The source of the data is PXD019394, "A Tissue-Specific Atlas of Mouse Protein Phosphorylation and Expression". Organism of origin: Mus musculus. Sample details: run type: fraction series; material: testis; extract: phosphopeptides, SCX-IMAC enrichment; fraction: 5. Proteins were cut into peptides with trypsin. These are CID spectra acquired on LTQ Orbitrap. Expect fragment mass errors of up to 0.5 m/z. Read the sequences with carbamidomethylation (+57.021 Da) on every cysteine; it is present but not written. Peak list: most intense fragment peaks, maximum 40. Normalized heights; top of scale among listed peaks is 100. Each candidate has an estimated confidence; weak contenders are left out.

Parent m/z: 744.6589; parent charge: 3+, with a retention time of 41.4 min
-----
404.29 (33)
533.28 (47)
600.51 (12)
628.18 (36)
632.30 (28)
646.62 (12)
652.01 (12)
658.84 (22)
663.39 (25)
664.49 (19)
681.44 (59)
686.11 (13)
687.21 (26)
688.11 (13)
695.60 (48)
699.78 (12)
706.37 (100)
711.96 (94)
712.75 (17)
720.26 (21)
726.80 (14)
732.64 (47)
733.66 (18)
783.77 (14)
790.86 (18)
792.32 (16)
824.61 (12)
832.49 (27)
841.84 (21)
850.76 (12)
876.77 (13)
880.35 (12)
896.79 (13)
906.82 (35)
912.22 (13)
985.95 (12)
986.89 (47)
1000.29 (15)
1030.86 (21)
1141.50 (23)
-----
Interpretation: ATSPKS(ph)PSAALNDS(ph)LVECPK
How sure: fair, 70%
Other contenders: ATS(ph)PKSPSAALNDS(ph)LVECPK, speculative, 20%; ATSPKSPS(ph)AALNDS(ph)LVECPK, speculative, 5%
Measured neutral mass: 2230.955 Da
Interpreted peaks (best match): 711.96 = precursor-H3PO4^3; 695.60 = b14-H3PO4^2; 533.28 = y4; 986.89 = y17^2; 628.18 = y10^2; 404.29 = y3; 632.30 = y5; 663.39 = y11^2; 1141.50 = y9; 1030.86 = y18^2; 790.86 = y14^2; 912.22 = y7; 985.95 = b18-H2O^2; 850.76 = b16^2